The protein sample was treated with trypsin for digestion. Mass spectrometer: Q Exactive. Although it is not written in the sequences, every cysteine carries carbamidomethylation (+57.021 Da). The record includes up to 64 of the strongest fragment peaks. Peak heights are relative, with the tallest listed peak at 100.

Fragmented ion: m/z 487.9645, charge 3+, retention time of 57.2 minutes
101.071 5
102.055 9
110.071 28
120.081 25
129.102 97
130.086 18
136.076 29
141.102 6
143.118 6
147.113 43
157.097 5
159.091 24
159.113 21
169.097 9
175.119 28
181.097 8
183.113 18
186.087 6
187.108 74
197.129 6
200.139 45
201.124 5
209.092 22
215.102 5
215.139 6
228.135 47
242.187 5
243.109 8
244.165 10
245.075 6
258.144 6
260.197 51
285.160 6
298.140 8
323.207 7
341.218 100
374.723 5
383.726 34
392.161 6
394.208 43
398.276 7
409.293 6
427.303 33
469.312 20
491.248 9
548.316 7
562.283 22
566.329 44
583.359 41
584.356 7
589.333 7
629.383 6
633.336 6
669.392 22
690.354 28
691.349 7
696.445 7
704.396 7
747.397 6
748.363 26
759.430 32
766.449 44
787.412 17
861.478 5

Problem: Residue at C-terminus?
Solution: The residue is lysine (K).

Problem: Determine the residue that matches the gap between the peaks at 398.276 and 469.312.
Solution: Gap of 71.036 observed, consistent with residue mass 71.037 for alanine (A).

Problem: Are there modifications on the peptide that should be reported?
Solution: The answer is no.

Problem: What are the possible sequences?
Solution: KGLVANLPAEKPPK, 0.99

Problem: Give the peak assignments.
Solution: 147.113 (y1+ +K), 244.165 (y2+ +P), 341.218 (y3+ +P), 669.392 (y6+ +AEK), 766.449 (y7+ +P), 383.726 (y7++), 398.276 (b4+), 469.312 (b5+ +A), 583.359 (b6+ +N), 696.445 (b7+ +L), 129.102 (y1-H2O+), 130.086 (y1-NH3+), 323.207 (y3-H2O+), 374.723 (y7-H2O++), 169.097 (b2-NH3+), 141.102 (b3-H2O++), 566.329 (b6-NH3+), 298.140 (internal PAE), 102.055 (immonium E)

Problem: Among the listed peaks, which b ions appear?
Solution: b4, b5, b6 and b7.